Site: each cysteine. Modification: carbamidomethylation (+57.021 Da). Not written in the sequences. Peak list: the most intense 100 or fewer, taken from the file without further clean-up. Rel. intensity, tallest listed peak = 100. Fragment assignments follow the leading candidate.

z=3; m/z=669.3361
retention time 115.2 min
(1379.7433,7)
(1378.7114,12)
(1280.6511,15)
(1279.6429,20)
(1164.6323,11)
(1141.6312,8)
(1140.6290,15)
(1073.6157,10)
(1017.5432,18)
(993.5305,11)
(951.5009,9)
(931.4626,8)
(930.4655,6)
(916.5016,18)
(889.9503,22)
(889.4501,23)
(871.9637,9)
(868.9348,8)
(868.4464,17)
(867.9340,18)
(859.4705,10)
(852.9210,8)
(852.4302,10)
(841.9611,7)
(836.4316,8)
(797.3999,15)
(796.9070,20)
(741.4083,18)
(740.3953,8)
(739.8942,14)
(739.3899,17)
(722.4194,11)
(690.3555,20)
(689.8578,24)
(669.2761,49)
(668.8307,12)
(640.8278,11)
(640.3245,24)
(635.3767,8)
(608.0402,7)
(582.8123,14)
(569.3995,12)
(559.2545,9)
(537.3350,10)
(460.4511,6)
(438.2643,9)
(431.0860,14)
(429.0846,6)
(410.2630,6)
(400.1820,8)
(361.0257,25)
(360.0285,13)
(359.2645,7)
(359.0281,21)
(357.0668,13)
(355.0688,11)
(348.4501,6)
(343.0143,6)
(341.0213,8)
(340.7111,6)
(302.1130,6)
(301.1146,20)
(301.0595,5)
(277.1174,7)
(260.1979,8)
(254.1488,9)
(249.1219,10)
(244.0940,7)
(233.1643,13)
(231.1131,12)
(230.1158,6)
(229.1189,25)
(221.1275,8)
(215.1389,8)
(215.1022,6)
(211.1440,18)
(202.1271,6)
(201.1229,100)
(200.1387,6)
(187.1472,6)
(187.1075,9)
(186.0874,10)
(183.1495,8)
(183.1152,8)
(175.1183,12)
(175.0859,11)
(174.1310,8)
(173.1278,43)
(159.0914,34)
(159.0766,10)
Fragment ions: [(175.1183, "y1 +R"), (635.3767, "y5"), (722.4194, "y6 +S"), (859.4705, "y7 +H"), (916.5016, "y8 +G"), (1017.5432, "y9 +T"), (1164.6323, "y10 +F"), (582.8123, "y10²⁺"), (1279.6429, "y11 +D"), (640.3245, "y11²⁺"), (1378.7114, "y12 +V"), (689.8578, "y12²⁺"), (739.3899, "y13²⁺ +V"), (796.9070, "y14²⁺ +D"), (889.4501, "y16²⁺ +GQ"), (229.1189, "b2 +DL"), (852.4302, "y15-NH3²⁺"), (201.1229, "a2"), (301.1146, "internal GQD"), (400.1820, "internal GQDV"), (202.1271, "a2 iso1"), (640.8278, "y11²⁺ iso1"), (690.3555, "y12²⁺ iso1"), (739.8942, "y13²⁺ iso1"), (740.3953, "y13²⁺ iso2"), (889.9503, "y16²⁺ iso1"), (1280.6511, "y11 iso1")]
ID: DLGQDVVDFTGHSLALYR (confidence 0.99)
PTMs: none
Chemical formula: C89H136N24O29
Theoretical neutral mass: 2004.9905 Da
Error: -2.0 ppm
Bond coverage: 12 of 17
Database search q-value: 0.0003
Observed mass: 2004.986 Da
Order not fixed by the main ion series: D1-L2, G3-Q4, L14-Y17

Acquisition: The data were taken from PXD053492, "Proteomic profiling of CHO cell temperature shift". Organism: Cricetulus griseus. The peptides come from proteins digested with trypsin. MS2 spectra: HCD, acquired on Orbitrap Eclipse.